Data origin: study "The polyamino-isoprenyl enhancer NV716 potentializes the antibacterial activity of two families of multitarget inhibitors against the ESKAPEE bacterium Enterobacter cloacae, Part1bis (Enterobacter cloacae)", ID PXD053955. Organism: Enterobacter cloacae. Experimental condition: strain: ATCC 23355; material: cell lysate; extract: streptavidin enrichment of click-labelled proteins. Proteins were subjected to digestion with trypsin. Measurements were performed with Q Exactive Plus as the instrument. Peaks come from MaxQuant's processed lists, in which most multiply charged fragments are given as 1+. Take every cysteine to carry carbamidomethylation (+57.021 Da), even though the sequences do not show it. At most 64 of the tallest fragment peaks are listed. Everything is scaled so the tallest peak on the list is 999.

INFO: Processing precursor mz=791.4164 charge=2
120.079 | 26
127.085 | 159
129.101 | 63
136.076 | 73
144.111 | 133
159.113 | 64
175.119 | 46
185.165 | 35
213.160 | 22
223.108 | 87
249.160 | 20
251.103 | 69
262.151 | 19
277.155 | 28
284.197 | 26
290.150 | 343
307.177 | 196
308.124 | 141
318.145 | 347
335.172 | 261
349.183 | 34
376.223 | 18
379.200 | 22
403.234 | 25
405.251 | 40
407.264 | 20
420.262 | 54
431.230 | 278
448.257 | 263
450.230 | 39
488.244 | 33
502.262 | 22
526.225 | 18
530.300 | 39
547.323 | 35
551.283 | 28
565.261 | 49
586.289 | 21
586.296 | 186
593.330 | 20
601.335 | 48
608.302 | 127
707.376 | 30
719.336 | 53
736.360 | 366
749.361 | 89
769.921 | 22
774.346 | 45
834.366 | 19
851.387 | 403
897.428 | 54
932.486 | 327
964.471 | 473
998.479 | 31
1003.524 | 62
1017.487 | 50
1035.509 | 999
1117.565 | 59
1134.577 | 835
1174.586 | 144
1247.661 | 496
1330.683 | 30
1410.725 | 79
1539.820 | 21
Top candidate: K[Carbamyl]YIVALDQGTTSSR
Certainty: likely
Alternatives: [Carbamyl]-KYIVALDQGTTSSR - long shot
Interpreted peaks, assuming the first: {"y1": 175.119, "y2": 262.151, "y3": 349.183, "y4": 450.230, "y5": 551.283, "y6": 608.302, "y7": 736.360, "y8": 851.387, "y9": 964.471, "y10": 1035.509, "y11": 1134.577, "y12": 1247.661, "y13": 1410.725, "b2": 335.172, "b3": 448.257, "b4": 547.323, "y7-NH3": 719.336, "y8-NH3": 834.366, "b2-NH3": 318.145, "b3-NH3": 431.230, "b4-NH3": 530.300, "b5-NH3": 601.335, "a1": 144.111, "a2": 307.177, "a3": 420.262, "IV-CO internal": 185.165, "IV internal": 213.160, "YI-CO internal": 249.160, "YI internal": 277.155, "IVA internal": 284.197, "YIV internal": 376.223, "imm Y": 136.076}